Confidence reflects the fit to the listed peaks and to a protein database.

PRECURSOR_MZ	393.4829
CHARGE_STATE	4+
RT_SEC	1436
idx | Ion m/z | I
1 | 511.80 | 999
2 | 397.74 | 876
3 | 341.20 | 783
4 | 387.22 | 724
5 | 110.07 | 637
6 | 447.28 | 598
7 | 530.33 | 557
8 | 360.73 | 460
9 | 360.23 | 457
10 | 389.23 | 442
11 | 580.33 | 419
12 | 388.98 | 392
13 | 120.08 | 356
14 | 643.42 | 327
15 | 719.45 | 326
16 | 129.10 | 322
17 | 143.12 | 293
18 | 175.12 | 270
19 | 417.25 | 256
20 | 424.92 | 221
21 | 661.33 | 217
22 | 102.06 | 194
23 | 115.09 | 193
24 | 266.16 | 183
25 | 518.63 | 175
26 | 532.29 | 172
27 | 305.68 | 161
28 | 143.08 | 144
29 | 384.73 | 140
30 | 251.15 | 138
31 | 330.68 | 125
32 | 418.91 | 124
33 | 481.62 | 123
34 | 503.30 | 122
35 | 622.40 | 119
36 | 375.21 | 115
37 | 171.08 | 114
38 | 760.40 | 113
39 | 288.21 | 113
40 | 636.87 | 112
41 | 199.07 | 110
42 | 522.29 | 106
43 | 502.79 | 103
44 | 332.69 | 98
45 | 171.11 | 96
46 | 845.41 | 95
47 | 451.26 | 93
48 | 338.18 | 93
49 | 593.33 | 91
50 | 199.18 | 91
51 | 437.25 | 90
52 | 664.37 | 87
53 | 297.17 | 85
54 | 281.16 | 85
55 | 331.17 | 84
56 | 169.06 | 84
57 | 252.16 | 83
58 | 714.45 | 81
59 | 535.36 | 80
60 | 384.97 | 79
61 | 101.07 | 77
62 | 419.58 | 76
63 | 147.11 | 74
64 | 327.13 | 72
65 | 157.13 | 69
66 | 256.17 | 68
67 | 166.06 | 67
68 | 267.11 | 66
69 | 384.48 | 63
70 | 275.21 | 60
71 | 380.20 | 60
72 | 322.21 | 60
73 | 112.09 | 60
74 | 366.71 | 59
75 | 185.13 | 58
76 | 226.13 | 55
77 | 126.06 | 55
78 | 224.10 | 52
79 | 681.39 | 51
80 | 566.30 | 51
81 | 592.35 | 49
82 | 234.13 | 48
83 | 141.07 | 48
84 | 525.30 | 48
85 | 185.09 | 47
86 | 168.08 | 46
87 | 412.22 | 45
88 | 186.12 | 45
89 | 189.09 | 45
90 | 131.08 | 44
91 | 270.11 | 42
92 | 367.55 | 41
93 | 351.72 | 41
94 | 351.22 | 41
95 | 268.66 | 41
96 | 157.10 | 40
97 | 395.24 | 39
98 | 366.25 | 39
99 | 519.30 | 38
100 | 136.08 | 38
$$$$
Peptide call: QGLLHEVLAAAHRR
Est. probability: 90%
Elemental formula: C68H115N25O18; Theoretical neutral mass: 1569.8852 Da; Precursor error: +11.0 ppm; Matched intensity: 61%; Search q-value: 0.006; Protein: ABC-2 type transport system ATP-binding protein (SAMN02745219_00204, A0A1M6AMH7); Residues: 213-226; Neutral mass: 1569.902 Da; Order not shown by the fragments: G2-L3, A10-R13
Fragment assignments: a1 = 101.07, immonium E = 102.06, immonium H = 110.07, immonium R-NH3 = 112.09, internal-AA-CO = 115.09, internal-AA = 143.08, internal-GL-CO = 143.12, internal-LA-CO = 157.13, b2-H2O = 168.08, b2-NH3 = 169.06, internal-GL = 171.11, y1 = 175.12, internal-LA = 185.13, y3-NH3^2 = 226.13, internal-LH = 251.15, internal-LAA = 256.17, b5-H2O^2 = 266.16, internal-HE = 267.11, b3-H2O = 281.16, y5-NH3^2 = 297.17, y5^2 = 305.68, b6-H2O^2 = 330.68, b6-NH3^2 = 331.17, y6-NH3^2 = 332.69, y6^2 = 341.20, y10^3 = 387.22, prec-H2O^4 = 388.98, prec-NH3^4 = 389.23, y7^2 = 397.74, y11^3 = 424.92, y8^2 = 447.28, y13^3 = 481.62, y9-H2O^2 = 502.79, y9-H2O^2 isotope = 503.30, y9^2 = 511.80, y4-NH3 = 522.29, b5-NH3 = 532.29, y10^2 = 580.33, y5-NH3 = 593.33, y11^2 = 636.87, b6-NH3 = 661.33, y6-NH3 = 664.37, y6 = 681.39, b7-NH3 = 760.40

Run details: The sample comes from Desulfofundulus sp. TPOSR. Sample conditions: strain: TPOSR (DSM 110707); genome: GCF_011393055.1; material: cells; treatment: lactate (20 mM) as electron donor; time: mid-exponential phase. Proteolytic enzyme: trypsin. Data were collected with HCD fragmentation on Orbitrap Exploris 480.